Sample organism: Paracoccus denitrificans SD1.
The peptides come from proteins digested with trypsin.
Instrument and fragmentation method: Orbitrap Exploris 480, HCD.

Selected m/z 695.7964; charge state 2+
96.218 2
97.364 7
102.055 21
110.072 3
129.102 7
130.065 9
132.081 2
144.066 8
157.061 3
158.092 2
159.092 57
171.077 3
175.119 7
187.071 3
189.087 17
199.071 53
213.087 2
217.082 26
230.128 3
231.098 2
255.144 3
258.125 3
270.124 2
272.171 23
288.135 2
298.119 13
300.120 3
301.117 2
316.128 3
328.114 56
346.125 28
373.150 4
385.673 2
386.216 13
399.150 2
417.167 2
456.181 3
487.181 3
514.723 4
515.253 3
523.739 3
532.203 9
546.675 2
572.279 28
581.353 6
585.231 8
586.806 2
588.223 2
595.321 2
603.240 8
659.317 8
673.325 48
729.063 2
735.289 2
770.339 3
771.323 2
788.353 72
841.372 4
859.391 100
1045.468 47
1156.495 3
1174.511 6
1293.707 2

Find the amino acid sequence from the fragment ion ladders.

Since the precursor at m/z 695.7964 has charge 2+, its neutral mass is 1389.578 Da.

We read the y series from the C-terminus, starting from water plus a proton (19.018):
y1 175.119: +156.101 = R
y2 272.171: +97.052 = P
y3 386.216: +114.045 = N
y4 515.253: +129.037 = E
y5 572.279: +57.026 = G
y6 673.325: +101.046 = T
y7 788.353: +115.028 = D
y8 859.391: +71.038 = A
y9 1045.468: +186.077 = W
y10 1174.511: +129.043 = E
What is left from the last y ion to MH+: 216.07 = maybe C + L/I, or D + T, or E + S; order not shown

b ladder as read from the N-terminus, with a proton (1.007) as the base:
b2 217.082: +216.075 = maybe C + L/I, or D + T, or E + S; order not shown
b3 346.125: +129.043 = E
b4 532.203: +186.078 = W
b5 603.240: +71.037 = A

From these steps alone: [216.075 Da]EWADTGENPR.

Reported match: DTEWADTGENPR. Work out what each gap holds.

DT weighs 216.075, for the gap of 216.075.
Whole peptide: calculated 1389.580 Da, measured 1389.578.

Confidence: 99%
Annotated peaks: E immonium (102.06); y1-NH3 (158.09); W immonium (159.09); y1 (175.12); internal-AD (187.07); a2 (189.09); b2-H2O (199.07); internal-TE-H2O (213.09); b2 (217.08); internal-WA-CO (230.13); internal-TE (231.10); y2-NH3 (255.14); internal-WA (258.13); y2 (272.17); internal-EW-CO (288.14); internal-EW-H2O (298.12); internal-EW (316.13); b3-H2O (328.11); b3 (346.13); internal-WAD (373.15); y7-H2O²⁺ (385.67); y3 (386.22); y9-NH3²⁺ (514.72); y4 (515.25); b4 (532.20); y5 (572.28); b5-H2O (585.23); b5 (603.24); y6 (673.33); y7-H2O (770.34); y7-NH3 (771.32); y7 (788.35); y8-H2O (841.37); y8 (859.39); y9 (1045.47); y10-H2O (1156.50); y10 (1174.51)